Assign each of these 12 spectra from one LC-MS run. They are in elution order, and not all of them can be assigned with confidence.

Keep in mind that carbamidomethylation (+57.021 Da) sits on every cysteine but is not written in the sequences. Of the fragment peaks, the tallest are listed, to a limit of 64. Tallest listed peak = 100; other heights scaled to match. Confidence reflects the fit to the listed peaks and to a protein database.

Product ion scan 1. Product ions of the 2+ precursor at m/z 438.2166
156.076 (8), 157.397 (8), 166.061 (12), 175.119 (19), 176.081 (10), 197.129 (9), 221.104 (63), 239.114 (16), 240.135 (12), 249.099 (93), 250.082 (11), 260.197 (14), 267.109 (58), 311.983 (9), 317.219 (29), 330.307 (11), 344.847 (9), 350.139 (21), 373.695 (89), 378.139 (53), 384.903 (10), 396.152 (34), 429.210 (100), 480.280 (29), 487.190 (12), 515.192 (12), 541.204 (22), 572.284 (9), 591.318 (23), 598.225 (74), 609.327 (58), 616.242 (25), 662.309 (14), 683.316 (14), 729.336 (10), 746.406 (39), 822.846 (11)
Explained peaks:
mz,ion
260.197,y2 +IK
317.219,y3 +G
480.280,y4 +Y
609.327,y5 +E
373.695,y6(2+) +H
267.109,b2 +EH
396.152,b3 +E
616.242,b5 +YG
591.318,y5-H2O
249.099,b2-H2O
378.139,b3-H2O
541.204,b4-H2O
598.225,b5-H2O
239.114,a2
429.210,precursor-H2O(2+)
Match: EHEYGIK
How sure: 99%
Calculated monoisotopic mass: 874.4185 Da | Precursor error: +0.2 ppm | Share of listed intensity explained: 68% | Taxon: Aquifex aeolicus

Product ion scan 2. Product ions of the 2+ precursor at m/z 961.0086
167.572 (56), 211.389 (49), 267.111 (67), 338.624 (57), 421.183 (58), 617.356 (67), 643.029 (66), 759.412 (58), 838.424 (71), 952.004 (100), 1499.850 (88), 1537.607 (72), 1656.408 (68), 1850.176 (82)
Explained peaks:
mz,ion
1499.850,y13
421.183,b4
952.004,precursor-NH3(2+)
Match: GPEHPHQAQKPQPLEVK picked at isotope +1
How sure: 45%
Other candidates: another sequence or form (prob. 55%)

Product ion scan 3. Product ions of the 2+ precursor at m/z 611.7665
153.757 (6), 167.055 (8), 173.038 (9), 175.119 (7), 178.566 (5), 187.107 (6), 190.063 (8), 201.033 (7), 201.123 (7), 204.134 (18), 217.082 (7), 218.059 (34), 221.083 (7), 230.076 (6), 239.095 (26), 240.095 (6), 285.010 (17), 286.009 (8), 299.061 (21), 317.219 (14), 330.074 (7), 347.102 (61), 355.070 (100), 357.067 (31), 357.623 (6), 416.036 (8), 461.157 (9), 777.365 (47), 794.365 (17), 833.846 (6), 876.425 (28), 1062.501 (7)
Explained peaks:
mz,ion
204.134,y2 +GK
317.219,y3 +I
777.365,y7
876.425,y8 +V
1062.501,y10 +GE
218.059,b2 +CG
347.102,b3 +E
187.107,y2-NH3
190.063,a2
217.082,internal SE
Match: CGEVSEEDIGK
How sure: 99%
Calculated monoisotopic mass: 1221.5183 Da | Precursor error: +0.1 ppm | Share of listed intensity explained: 42% | Taxon: Aquifex aeolicus

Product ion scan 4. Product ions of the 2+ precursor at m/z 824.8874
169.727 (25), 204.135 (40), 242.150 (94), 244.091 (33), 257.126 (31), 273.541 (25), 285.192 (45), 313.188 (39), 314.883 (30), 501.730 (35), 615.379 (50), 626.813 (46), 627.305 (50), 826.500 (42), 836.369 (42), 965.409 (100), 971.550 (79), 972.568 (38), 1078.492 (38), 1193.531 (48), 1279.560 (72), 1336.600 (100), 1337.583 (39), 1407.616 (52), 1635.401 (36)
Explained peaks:
mz,ion
204.135,y2 +GK
836.369,y8
965.409,y9 +E
1078.492,y10 +I
1279.560,y12 +SN
1336.600,y13 +G
1407.616,y14 +A
242.150,b3 +AGL
313.188,b4 +A
285.192,a4
Match: AGLAGSNIEESTGEEGK
How sure: 90%
Calculated monoisotopic mass: 1647.7588 Da | Precursor error: +0.9 ppm | Share of listed intensity explained: 51% | Taxon: Aquifex aeolicus

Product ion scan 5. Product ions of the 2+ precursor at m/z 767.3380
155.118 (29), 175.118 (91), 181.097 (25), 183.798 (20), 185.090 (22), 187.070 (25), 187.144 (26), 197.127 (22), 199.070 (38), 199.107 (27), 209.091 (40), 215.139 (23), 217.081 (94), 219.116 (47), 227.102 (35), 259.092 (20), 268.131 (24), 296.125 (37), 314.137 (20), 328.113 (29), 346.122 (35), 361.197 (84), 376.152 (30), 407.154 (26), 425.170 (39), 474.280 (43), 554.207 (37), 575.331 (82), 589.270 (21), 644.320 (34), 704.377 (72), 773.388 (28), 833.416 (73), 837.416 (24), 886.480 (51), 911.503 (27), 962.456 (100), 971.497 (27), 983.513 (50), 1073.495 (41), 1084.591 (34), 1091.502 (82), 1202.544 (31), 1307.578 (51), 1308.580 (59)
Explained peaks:
mz,ion
175.118,y1 +R
361.197,y2 +W
474.280,y3 +L
575.331,y4 +T
704.377,y5 +E
833.416,y6 +E
962.456,y7 +E
1091.502,y8 +E
1307.578,y10 +SE
227.102,b2 +EP
314.137,b3 +S
1073.495,y8-H2O
1202.544,y9-H2O
209.091,b2-H2O
296.125,b3-H2O
425.170,b4-H2O
554.207,b5-H2O
199.107,a2
185.090,internal PS
187.144,internal TL-CO
197.127,internal TL-H2O
199.070,internal SE-H2O
215.139,internal TL
217.081,internal SE
259.092,internal EE
328.113,internal SEE-H2O
346.122,internal SEE
1308.580,y10+i
Match: EPSEEEEETLWR
How sure: 99%
Calculated monoisotopic mass: 1532.6631 Da | Precursor error: -1.1 ppm | Share of listed intensity explained: 72% | Taxon: Aquifex aeolicus

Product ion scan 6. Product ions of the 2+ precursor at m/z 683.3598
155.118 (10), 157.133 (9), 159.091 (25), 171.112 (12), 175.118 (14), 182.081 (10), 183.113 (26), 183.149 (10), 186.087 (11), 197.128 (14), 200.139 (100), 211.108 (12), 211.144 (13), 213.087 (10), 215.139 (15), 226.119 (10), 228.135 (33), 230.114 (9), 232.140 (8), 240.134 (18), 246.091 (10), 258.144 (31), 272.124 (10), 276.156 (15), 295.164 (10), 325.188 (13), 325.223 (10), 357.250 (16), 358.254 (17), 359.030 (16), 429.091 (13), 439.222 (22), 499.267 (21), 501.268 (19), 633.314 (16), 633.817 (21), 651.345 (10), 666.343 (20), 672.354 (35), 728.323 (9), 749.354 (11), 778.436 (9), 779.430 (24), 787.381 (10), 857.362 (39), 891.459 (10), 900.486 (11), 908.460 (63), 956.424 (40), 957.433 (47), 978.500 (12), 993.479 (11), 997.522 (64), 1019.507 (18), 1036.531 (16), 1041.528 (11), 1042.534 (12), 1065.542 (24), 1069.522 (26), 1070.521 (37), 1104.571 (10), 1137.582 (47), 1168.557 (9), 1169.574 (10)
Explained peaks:
mz,ion
276.156,y2 +EK
439.222,y3 +Y
666.343,y5 +NI
779.430,y6 +L
1036.531,y8 +QE
1137.582,y9 +T
228.135,b2 +NL
258.144,y2-H2O
1019.507,y8-NH3
211.108,b2-NH3
200.139,a2
Match: NLTQELNIYEK picked at isotope +1
How sure: 99%
Calculated monoisotopic mass: 1363.6983 Da | Share of listed intensity explained: 27% | Taxon: Aquifex aeolicus

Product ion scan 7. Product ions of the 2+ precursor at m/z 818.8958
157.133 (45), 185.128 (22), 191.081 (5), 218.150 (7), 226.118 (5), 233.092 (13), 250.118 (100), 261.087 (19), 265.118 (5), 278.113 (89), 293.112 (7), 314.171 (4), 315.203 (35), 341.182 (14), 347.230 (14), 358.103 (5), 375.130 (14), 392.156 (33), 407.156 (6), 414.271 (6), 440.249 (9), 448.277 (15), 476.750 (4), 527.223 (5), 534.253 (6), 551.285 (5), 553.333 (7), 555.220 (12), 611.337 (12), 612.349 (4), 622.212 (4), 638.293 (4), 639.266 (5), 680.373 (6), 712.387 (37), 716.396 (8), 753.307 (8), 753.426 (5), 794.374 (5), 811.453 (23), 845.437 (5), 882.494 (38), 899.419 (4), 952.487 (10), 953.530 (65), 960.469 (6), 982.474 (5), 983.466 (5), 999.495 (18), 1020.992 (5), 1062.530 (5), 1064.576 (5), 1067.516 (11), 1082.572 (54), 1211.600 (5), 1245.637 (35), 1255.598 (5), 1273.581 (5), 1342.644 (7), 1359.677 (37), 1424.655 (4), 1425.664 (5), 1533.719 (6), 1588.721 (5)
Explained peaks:
mz,ion
347.230,y3 +SLK
448.277,y4 +T
611.337,y5 +Y
712.387,y6 +T
811.453,y7 +V
882.494,y8 +A
953.530,y9 +A
1082.572,y10 +E
1245.637,y11 +Y
1359.677,y12 +N
278.113,b2 +NY
392.156,b3 +N
555.220,b4 +Y
1342.644,y12-NH3
261.087,b2-NH3
375.130,b3-NH3
250.118,a2
527.223,a4
265.118,internal TY
293.112,internal YE
407.156,internal NYE
Match: NYNYEAAVTYTSLK
How sure: 99%
Calculated monoisotopic mass: 1635.7781 Da | Precursor error: -0.6 ppm | Share of listed intensity explained: 64% | Taxon: Aquifex aeolicus

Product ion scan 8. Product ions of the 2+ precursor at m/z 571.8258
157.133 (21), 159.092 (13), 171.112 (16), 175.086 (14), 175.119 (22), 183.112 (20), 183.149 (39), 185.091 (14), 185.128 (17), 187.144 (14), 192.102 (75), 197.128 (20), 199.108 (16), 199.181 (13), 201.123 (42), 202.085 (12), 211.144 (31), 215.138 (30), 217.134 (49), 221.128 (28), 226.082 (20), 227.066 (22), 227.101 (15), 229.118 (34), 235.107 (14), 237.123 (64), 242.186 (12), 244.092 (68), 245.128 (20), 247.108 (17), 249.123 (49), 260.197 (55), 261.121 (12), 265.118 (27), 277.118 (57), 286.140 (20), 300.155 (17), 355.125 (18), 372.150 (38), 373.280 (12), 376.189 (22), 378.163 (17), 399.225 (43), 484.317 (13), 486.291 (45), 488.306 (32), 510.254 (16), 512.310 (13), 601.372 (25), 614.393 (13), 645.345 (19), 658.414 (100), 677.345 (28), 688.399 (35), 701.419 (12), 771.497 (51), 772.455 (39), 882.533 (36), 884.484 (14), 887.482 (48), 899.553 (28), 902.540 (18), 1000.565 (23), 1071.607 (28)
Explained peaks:
mz,ion
260.197,y2 +IK
373.280,y3 +I
488.306,y4 +D
658.414,y6 +GI
771.497,y7 +L
899.553,y8 +Q
244.092,b2 +DQ
372.150,b3 +Q
242.186,y2-H2O
882.533,y8-NH3
226.082,b2-H2O
227.066,b2-NH3
355.125,b3-NH3
286.140,internal GID
399.225,internal LGID
Match: DQQLGIDIIK
How sure: 99%
Calculated monoisotopic mass: 1141.6343 Da | Precursor error: +2.4 ppm | Share of listed intensity explained: 31% | Taxon: Aquifex aeolicus

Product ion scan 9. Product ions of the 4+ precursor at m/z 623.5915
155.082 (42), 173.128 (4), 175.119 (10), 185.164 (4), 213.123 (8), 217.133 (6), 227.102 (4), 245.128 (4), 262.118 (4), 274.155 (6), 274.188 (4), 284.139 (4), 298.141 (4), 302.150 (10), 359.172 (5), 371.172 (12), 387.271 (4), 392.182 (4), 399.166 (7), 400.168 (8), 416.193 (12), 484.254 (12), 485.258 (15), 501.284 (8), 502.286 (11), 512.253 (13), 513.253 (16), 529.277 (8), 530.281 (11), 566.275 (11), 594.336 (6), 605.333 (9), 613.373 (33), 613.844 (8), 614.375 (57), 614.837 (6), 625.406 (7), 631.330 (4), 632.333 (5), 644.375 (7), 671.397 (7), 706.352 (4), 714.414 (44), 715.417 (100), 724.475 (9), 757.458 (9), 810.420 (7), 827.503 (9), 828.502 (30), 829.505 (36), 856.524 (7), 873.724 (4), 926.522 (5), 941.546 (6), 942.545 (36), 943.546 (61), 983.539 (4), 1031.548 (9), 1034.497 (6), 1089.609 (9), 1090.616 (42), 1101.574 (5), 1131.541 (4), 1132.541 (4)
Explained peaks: no ion series assigned
Match: unidentified

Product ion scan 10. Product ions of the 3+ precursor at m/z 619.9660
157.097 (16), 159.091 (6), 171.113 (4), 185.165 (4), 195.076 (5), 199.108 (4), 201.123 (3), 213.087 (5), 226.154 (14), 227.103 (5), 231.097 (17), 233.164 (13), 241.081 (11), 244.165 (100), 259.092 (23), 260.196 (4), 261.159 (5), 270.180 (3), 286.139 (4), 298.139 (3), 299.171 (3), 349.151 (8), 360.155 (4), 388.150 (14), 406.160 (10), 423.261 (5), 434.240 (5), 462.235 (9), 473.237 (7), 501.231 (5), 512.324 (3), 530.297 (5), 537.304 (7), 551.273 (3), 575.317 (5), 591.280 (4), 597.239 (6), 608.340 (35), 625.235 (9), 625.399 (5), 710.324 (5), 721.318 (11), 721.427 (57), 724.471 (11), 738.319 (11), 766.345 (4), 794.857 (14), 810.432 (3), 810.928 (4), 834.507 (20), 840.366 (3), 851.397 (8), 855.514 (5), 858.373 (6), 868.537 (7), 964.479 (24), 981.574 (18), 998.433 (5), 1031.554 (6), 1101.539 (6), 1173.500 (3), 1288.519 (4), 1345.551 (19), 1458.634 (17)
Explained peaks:
mz,ion
244.165,y2 +PK
591.280,y5 +TMD
964.479,y8 +PYL
1101.539,y9 +H
551.273,y9(2+)
766.345,y12(2+) +DWE
794.857,y13(2+) +G
851.397,y14(2+) +L
157.097,b2 +GV
270.180,b3 +L
226.154,y2-H2O
286.139,internal LGD
721.318,internal PYLTMD
159.091,immonium W
Match: GVLGDWEHPYLTMDPK
How sure: 90%
Calculated monoisotopic mass: 1856.8767 Da | Precursor error: -0.3 ppm | Share of listed intensity explained: 32% | Taxon: Aquifex aeolicus

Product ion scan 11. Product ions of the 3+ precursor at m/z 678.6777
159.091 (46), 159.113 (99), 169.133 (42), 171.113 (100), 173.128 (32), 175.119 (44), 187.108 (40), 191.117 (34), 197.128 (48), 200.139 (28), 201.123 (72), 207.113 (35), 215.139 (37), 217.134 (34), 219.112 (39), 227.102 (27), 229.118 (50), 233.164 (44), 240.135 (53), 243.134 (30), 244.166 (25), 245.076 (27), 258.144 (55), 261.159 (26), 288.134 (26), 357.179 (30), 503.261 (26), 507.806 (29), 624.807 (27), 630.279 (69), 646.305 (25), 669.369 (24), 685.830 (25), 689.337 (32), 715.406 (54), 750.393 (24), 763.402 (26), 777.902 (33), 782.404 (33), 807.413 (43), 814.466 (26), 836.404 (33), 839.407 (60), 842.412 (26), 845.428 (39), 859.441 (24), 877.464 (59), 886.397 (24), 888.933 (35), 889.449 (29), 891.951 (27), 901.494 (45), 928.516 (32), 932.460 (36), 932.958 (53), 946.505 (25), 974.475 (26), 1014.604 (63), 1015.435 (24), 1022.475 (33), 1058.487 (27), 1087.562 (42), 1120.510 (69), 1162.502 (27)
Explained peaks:
mz,ion
877.464,y7
839.407,y14(2+)
888.933,y15(2+) +V
932.460,y16(2+) +S
171.113,b2 +GL
258.144,b3 +S
807.413,y14-CH4SO(2+)
240.135,b3-H2O
159.091,immonium W
932.958,y16(2+)+i
Match: GLSVDSNFSHIAWVM(ox)NIK
How sure: 50%
Other candidates: another sequence or form (prob. 50%)

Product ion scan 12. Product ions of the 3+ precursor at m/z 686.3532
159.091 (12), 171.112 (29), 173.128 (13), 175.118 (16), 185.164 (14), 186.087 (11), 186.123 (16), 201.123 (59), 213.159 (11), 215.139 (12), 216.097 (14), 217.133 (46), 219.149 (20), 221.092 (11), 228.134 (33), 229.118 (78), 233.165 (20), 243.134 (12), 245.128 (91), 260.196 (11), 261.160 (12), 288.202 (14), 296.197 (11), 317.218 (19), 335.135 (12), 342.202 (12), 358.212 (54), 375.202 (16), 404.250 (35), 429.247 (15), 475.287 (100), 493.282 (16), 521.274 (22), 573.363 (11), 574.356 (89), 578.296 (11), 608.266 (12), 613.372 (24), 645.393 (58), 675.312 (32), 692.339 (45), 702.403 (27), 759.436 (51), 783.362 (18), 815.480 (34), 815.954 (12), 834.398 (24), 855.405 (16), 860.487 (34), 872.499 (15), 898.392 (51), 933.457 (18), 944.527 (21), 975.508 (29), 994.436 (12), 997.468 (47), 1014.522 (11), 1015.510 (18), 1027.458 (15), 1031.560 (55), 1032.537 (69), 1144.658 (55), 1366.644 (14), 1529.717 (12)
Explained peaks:
mz,ion
260.196,y2 +LK
317.218,y3 +G
404.250,y4 +S
475.287,y5 +A
574.356,y6 +V
645.393,y7 +A
759.436,y8 +N
860.487,y9 +T
975.508,y10 +D
1032.537,y11 +G
1529.717,y15
171.112,b2 +AV
1014.522,y11-H2O
1015.510,y11-NH3
216.097,internal ASG
335.135,internal YGN
358.212,internal PFI
521.274,internal PFIY
578.296,internal PFIYG
692.339,internal PFIYGN
Match: AVPFIYGNYGDTNAVASGLK
How sure: 90%
Calculated monoisotopic mass: 2056.0266 Da | Precursor error: +5.4 ppm | Share of listed intensity explained: 40% | Taxon: Aquifex aeolicus

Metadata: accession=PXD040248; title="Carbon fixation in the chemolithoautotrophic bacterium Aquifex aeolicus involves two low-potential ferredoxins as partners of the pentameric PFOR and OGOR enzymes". organism=Aquifex aeolicus. Sample details: strain: VF5; material: cells; medium: SME mineral medium with thiosulfate under H2/CO2; time: late exponential phase; extract: total protein extract (5% SDS), S-Trap digestion. Proteins were cut into peptides with trypsin. Measured on Q Exactive (HCD).